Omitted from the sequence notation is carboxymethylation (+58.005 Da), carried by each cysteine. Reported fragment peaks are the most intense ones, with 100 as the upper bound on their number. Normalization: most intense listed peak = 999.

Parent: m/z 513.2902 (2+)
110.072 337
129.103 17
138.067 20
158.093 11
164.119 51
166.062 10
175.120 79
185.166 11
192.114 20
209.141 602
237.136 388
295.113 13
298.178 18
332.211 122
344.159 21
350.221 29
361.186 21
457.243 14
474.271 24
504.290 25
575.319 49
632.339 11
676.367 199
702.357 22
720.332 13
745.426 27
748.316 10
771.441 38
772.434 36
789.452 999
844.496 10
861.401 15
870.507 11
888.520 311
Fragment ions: 175.120 = y1 +R; 361.186 = y3 +GE; 474.271 = y4 +L; 575.319 = y5 +T; 676.367 = y6 +T; 789.452 = y7 +L; 888.520 = y8 +V; 237.136 = b2 +HV; 350.221 = b3 +L; 158.093 = y1-NH3; 344.159 = y3-NH3; 457.243 = y4-NH3; 771.441 = y7-H2O; 870.507 = y8-H2O; 332.211 = b3-H2O; 209.141 = a2; 504.290 = precursor-H2O++; 110.072 = H immonium
Plausible peptides:
1. HVLTTLGER [high]
Chemical formula: C44H76N14O14
Calculated monoisotopic mass: 1024.5665 Da
Error: -0.7 ppm
Matched intensity: 92%
Bond coverage: 7 of 8
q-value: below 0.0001
Protein: Myosin light chain 6B (MYL6B, A0A8D0SAV9)
Position in protein: 184-192
Species: Sus scrofa
Precursor neutral mass: 1024.566 Da

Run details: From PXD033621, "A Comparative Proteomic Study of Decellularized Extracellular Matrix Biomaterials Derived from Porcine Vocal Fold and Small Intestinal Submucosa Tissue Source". The sample was prepared from Sus scrofa. Experimental condition: material: vocal fold; treatment: decellularized. Proteins were subjected to digestion with trypsin. Source instrument: Orbitrap Fusion.